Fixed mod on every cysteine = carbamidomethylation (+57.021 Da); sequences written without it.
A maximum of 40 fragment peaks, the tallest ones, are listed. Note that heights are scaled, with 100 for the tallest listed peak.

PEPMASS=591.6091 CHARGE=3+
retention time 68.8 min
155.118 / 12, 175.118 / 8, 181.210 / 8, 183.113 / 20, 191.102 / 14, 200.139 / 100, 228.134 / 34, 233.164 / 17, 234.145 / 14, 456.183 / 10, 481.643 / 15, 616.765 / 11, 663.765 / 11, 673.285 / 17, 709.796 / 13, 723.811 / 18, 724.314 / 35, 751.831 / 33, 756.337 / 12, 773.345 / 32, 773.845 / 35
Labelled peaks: y2 +SK (234.145) | y12^2 (673.285) | y13^2 +T (723.811) | y14^2 +V (773.345) | b2 +NL (228.134) | a2 (200.139) | y14^2 M+1 (773.845)
Ranked matches:
1. NLVTYQTDANGQPVSK, carrying a calcium ion in place of two protons (+37.947 Da) at an undetermined site | toss-up
Observed mass: 1771.805 Da

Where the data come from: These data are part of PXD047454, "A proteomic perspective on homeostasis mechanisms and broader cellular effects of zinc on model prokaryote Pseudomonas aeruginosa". The biological source of the sample is Pseudomonas aeruginosa PAO1. Proteomic study of how zinc availability affects Pseudomonas aeruginosa, comparing cultures grown in M9 minimal medium with or without 14.2 µM added Zn2+. Strain MPAO1 and a cntM knockout unable to make the zinc-complexing metabolite pseudopaline were used, with biological triplicates analysed by both DDA and DIA. Sample details: material: cells; medium: M9 minimal medium; time: 16 h (mid-log phase). The digesting enzyme was trypsin. Acquisition was done on Q Exactive.